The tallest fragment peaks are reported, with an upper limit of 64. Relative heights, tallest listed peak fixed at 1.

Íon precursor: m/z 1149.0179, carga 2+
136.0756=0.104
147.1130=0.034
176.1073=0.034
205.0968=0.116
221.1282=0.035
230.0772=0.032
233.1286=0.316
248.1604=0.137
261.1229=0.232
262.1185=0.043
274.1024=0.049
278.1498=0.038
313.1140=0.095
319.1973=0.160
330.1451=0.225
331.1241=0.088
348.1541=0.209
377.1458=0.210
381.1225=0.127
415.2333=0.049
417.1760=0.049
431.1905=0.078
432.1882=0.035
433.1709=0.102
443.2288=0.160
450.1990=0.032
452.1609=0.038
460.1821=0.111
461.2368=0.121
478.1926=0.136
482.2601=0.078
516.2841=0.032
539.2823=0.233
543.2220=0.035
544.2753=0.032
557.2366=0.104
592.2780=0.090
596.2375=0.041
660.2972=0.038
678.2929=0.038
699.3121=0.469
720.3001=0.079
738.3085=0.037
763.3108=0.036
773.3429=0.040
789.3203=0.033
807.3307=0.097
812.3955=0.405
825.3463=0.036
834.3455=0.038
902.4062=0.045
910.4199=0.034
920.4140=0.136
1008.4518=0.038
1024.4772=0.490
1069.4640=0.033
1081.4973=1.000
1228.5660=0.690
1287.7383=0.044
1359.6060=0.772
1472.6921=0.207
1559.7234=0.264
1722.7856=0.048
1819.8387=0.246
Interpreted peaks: 136.0756 = Y immonium, 147.1130 = y1, 205.0968 = b2, 230.0772 = int. GGD, 233.1286 = int. PY-CO, 248.1604 = y2, 261.1229 = int. PY, 262.1185 = b3, 274.1024 = int. GDT, 319.1973 = y3, 330.1451 = int. PYS-H2O, 331.1241 = int. GGDT, 348.1541 = int. PYS, 377.1458 = b4, 381.1225 = int. C[+57.0215]GY, 417.1760 = int. FGPD, 450.1990 = a5, 452.1609 = int. C[+57.0215]GYA, 460.1821 = b5-H2O, 461.2368 = int. PYSI, 478.1926 = b5, 482.2601 = y4, 539.2823 = y5, 543.2220 = int. PDIC[+57.0215]G, 557.2366 = b6-H2O, 592.2780 = int. PYSIM, 699.3121 = y6, 720.3001 = b7-H2O, 738.3085 = b7, 807.3307 = b8-H2O, 812.3955 = y7, 825.3463 = b8, 910.4199 = y16++, 920.4140 = b9-H2O, 1024.4772 = y9, 1069.4640 = b10, 1081.4973 = y10, 1228.5660 = y11, 1359.6060 = y12, 1472.6921 = y13, 1559.7234 = y14, 1722.7856 = y15, 1819.8387 = y16
Peptide candidates: {"FGGDTPYSIMFGPDIC[+57.0215]GYATK": "99%"}
Mods: carbamidomethylation on C16; Calculated mass: 2296.0180 Da; Mass error: +1.4 ppm; Matched intensity: 88%; Bond coverage: 18 of 20; Observed mass: 2296.021 Da

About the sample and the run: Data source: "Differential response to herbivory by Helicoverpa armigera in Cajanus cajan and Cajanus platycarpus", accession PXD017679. The biological material was derived from Cajanus cajan. Sample conditions: material: leaf. The protein sample was treated with trypsin for digestion. Instrument for these spectra: Q Exactive HF.